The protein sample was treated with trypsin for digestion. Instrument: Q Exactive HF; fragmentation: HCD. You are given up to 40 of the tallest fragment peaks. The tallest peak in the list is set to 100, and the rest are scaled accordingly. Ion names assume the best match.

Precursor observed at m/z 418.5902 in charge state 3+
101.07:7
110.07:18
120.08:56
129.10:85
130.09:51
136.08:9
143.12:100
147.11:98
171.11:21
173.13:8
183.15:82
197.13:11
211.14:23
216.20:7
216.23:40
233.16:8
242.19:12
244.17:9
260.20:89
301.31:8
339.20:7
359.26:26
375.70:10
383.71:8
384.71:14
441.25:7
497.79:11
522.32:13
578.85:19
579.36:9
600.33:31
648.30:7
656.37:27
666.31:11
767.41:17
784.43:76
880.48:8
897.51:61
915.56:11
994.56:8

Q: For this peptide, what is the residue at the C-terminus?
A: Lysine, K.

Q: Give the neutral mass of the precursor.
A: Neutral mass: 1252.749 Da; formula: (m/z − 1.00728) × 3.

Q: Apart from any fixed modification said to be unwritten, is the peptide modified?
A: No reportable modification.

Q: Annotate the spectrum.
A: y1 (147.11), y2 (260.20), y8 (915.56), y9++ (522.32), y10++ (578.85), b2 (211.14), b3 (339.20), b9 (994.56), b9++ (497.79), y1-H2O (129.10), y1-NH3 (130.09), y2-H2O (242.19), a2 (183.15), immonium Q (101.07)

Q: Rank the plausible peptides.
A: PLQALRVTDLK
Estimated confidence: high

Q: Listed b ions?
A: b2, b3 and b9.